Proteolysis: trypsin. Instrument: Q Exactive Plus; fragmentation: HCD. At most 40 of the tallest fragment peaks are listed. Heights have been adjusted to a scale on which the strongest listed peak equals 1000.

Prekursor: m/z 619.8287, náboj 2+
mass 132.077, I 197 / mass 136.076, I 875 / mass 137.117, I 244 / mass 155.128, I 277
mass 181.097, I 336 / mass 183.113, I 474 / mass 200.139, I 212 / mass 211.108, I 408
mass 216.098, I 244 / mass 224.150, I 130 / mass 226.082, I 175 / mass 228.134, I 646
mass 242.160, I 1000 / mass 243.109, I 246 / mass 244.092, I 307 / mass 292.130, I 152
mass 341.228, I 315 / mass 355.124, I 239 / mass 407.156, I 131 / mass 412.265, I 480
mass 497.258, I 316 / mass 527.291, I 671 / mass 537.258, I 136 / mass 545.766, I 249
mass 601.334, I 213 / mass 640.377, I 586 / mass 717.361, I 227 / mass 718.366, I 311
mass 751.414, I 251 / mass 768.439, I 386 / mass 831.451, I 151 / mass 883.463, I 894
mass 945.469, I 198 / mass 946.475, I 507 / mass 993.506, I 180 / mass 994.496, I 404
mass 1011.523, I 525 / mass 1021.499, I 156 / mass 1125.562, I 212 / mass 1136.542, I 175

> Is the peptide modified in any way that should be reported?
Yes. On the peptide: a heavy SILAC label on K11.

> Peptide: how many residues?
A total of 11 residues.

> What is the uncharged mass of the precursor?
Computed: 1237.643 Da. Method: (m/z − 1.00728) × 2.

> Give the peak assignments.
{"y1 +K(+8)": 155.128, "y2 +S": 242.160, "y3 +V": 341.228, "y4 +A": 412.265, "y5 +D": 527.291, "y6 +L": 640.377, "y7 +Q": 768.439, "y8 +D": 883.463, "y9 +Q": 1011.523, "y10 +N": 1125.562, "b2 +LN": 228.134, "y1-H2O": 137.117, "y2-H2O": 224.150, "y7-NH3": 751.414, "y9-H2O": 993.506, "y9-NH3": 994.496, "y9-H2O 2+": 497.258, "b2-NH3": 211.108, "a2": 200.139, "internal QD-CO": 216.098, "internal NQ": 243.109, "internal QD": 244.092}

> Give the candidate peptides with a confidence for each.
LNQDQLDAVSK(+8)
Probability: 99%

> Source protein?
Caprin-1 (CAPRIN1, Q14444), residues 88 to 98.

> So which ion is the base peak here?
The m/z 242.160 peak is y2, meaning the last 2 residues (SK), charge 1+.